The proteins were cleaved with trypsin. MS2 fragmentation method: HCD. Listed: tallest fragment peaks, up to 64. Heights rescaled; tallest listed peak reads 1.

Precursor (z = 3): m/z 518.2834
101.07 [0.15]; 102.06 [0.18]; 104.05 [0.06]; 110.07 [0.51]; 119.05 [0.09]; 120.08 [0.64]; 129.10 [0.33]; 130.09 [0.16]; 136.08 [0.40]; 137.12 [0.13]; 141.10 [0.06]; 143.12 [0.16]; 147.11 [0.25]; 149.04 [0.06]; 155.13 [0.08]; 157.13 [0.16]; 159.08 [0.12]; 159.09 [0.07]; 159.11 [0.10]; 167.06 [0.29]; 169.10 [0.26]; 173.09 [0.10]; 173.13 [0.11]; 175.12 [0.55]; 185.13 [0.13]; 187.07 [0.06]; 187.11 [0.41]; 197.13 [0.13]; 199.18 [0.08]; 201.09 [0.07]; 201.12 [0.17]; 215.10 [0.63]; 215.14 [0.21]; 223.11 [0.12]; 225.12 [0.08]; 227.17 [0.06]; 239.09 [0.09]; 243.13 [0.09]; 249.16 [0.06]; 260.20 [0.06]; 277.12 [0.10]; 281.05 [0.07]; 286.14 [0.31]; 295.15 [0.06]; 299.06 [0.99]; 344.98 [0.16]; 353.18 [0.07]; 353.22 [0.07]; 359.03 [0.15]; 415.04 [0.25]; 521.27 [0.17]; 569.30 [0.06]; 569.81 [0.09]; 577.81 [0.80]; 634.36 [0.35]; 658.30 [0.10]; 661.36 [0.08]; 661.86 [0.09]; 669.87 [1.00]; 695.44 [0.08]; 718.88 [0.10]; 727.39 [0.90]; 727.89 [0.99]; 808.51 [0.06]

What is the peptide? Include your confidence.
VDAILNRISQMHR, probability 0.99

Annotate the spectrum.
669.87 → y11^2+
727.89 → y12^2+ isotope
727.39 → y12^2+
577.81 → y9^2+
215.10 → b2
175.12 → y1
110.07 → immonium H
187.11 → a2
634.36 → y10^2+
286.14 → b3
521.27 → y8^2+
201.12 → int. IS
157.13 → int. AI-CO
101.07 → immonium Q
185.13 → int. AI
159.08 → int. DA-CO
173.13 → int. IS-CO
658.30 → y5
718.88 → y12-NH3^2+
199.18 → int. IL-CO
661.36 → y11-NH3^2+
187.07 → int. DA
569.30 → y9-NH3^2+
104.05 → immonium M
295.15 → y2-NH3
227.17 → int. IL

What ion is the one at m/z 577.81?
mz=577.81; ion=y9^2+; description=the last 9 residues (LNRISQMHR), charge 2+

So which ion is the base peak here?
What appears at m/z 669.87 is y11^2+, namely the last 11 residues (AILNRISQMHR), charge 2+.

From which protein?
Collagen alpha-3(VI) chain (COL6A3, P12111), residues 1862 to 1874.

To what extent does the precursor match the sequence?
Against the calculated m/z of 518.2841, the error is -1.3 ppm.